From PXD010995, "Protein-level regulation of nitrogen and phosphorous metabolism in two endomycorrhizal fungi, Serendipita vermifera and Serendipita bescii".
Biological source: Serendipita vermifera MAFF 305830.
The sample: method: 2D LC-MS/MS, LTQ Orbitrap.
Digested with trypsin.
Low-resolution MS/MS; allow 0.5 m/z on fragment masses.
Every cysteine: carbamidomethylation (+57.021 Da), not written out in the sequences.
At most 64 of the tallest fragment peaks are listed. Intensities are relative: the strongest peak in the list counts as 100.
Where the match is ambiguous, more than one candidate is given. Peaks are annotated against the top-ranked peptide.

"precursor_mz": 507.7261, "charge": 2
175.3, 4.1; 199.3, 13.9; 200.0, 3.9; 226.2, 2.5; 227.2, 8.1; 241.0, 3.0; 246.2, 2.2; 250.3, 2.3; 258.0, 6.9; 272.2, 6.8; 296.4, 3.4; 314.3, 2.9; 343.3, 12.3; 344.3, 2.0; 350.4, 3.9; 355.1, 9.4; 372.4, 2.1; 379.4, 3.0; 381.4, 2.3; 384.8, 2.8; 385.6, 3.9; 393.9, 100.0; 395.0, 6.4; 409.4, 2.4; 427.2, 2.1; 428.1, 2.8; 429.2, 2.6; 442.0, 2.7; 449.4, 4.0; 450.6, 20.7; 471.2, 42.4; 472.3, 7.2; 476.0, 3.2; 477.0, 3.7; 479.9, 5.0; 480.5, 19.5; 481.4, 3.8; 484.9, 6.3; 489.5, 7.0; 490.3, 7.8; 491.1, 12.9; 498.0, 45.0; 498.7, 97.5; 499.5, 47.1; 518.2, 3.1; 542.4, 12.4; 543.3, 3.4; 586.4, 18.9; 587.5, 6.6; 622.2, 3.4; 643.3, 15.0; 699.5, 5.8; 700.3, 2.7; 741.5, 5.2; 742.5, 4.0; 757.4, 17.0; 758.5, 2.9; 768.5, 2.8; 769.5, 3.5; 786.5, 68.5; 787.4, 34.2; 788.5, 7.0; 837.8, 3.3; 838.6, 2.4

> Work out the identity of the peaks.
175.3	y1
246.2	y2
480.5	y4
643.3	y5
757.4	y6
258.0	b2
622.2	b5
769.5	b6
355.1	b3-NH3
518.2	b4-NH3
498.7	prec-H2O²⁺
481.4	y4 M+1
758.5	y6 M+1

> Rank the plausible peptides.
{"CPNYSFAR": "99%"}

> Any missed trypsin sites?
Missed cleavages: none.